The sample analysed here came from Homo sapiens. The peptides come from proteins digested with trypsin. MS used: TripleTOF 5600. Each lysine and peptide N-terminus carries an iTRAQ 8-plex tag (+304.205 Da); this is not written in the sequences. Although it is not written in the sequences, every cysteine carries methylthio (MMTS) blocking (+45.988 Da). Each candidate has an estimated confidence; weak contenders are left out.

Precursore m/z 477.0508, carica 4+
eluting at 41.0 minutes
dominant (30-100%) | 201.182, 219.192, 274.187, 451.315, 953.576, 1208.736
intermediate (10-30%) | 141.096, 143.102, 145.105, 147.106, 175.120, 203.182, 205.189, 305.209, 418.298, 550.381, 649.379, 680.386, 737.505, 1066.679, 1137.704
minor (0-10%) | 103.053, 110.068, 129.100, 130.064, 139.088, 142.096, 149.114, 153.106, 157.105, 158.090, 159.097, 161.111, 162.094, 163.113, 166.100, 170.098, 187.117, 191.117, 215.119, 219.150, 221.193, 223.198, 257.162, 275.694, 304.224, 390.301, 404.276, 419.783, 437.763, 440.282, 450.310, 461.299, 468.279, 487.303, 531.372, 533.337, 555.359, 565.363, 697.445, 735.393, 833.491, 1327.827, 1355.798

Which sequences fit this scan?
KTDIAAFVK 99%

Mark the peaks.
275.694 y2^2, 305.209 whole tag, 419.783 b2^2, 451.315 y1, 550.381 y2, 697.445 y3, 737.505 b1, 953.576 b3, 1137.704 b5, 1208.736 b6, 1355.798 b7